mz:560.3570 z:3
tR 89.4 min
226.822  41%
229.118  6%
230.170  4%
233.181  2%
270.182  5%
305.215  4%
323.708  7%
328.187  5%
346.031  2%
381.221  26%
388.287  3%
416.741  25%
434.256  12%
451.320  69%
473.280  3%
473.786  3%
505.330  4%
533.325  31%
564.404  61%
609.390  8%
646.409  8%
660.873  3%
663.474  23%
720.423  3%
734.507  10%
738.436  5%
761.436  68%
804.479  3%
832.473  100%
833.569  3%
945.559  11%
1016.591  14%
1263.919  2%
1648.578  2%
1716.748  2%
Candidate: [TMTpro]-EVLDALAVLK[TMTpro], very high
Monoisotopic mass: 1678.0526 Da
Matched intensity: 74%
Bond coverage: 9 of 9
Measured neutral mass: 1678.049 Da
Stretches of unproven order: none
Peaks accounted for:
226.822  41% unassigned
229.118  6% LD internal
230.170  4% unassigned
233.181  2% unassigned
270.182  5% unassigned
305.215  4% whole tag
323.708  7% unassigned
328.187  5% VLD internal
346.031  2% unassigned
381.221  26% unassigned
388.287  3% unassigned
416.741  25% unassigned
434.256  12% b1
451.320  69% y1
473.280  3% unassigned
473.786  3% unassigned
505.330  4% a2
533.325  31% b2
564.404  61% y2
609.390  8% unassigned
646.409  8% b3
660.873  3% unassigned
663.474  23% y3
720.423  3% unassigned
734.507  10% y4
738.436  5% unassigned
761.436  68% b4
804.479  3% a5
832.473  100% b5
833.569  3% unassigned
945.559  11% b6
1016.591  14% b7
1263.919  2% unassigned
1648.578  2% unassigned
1716.748  2% unassigned

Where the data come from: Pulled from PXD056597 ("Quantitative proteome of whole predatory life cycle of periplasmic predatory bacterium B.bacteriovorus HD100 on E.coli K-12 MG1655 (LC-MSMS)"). The sample under study is from Bdellovibrio bacteriovorus HD100. The sample: strain: HD100 and K-12 MG1655; material: cell pellet; genotype: wild type; medium: Ca/HEPES buffer. The proteins underwent trypsin digestion. Acquired on Orbitrap Fusion Lumos.